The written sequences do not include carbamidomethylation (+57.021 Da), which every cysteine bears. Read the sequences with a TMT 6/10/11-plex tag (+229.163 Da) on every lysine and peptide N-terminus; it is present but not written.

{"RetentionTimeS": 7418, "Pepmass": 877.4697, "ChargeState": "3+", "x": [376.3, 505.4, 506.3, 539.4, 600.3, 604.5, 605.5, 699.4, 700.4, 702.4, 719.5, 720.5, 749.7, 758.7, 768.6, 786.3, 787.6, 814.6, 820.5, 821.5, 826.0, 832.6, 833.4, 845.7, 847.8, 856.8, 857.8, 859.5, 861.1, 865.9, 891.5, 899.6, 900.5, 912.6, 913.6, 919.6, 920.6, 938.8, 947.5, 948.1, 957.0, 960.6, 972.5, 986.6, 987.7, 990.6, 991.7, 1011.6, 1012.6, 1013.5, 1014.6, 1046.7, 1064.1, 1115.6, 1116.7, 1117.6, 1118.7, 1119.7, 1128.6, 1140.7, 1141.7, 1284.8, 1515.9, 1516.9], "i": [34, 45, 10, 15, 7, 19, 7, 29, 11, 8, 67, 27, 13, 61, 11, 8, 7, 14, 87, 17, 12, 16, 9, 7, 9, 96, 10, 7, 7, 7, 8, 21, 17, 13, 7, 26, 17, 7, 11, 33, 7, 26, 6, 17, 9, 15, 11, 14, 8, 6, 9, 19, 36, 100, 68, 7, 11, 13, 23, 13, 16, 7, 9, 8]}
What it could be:
1. DSPAVSLSEPATQQASLDVEK (firm, 99%)
Formula: C107[13C]8H190N26[15N]2O41; Matched intensity: 61%; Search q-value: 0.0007; From protein: Genetic suppressor element 1 (GSE1, Q14687); Observed mass: 2629.387 Da
Labelled peaks:
1115.6: b9
856.8: b15^2
1116.7: b9 isotope
719.5: y4
758.7: y12^2
505.4: y2
376.3: y1
699.4: b5
720.5: y4 isotope
919.6: y6
899.6: b7
604.5: y3
986.6: b8
920.6: y6 isotope
832.6: y5
990.6: y7
749.7: y12-H2O^2
1118.7: y8
700.4: b5 isotope
991.7: y7 isotope
947.5: b17-H2O^2
506.3: y2 isotope
833.4: y5 isotope
987.7: b8 isotope
1515.9: y12
1516.9: y12 isotope
702.4: y4-NH3
605.5: y3 isotope
600.3: b4
972.5: y7-H2O

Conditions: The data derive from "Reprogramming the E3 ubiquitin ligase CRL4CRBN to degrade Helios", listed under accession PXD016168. Taxon: Homo sapiens. Sample conditions: run type: fraction series; strain: Jurkat; material: cells; health: T-cell acute lymphoblastic leukemia cell line; time: 4 hours; tmt channels: vehicle (DMSO) x3, ALV1 1 µM, ALV2 1 µM; fraction: 13. Proteolytic enzyme: trypsin. Acquired on Orbitrap Fusion Lumos with CID. Fragment masses are of low resolution, good to about 0.5 m/z.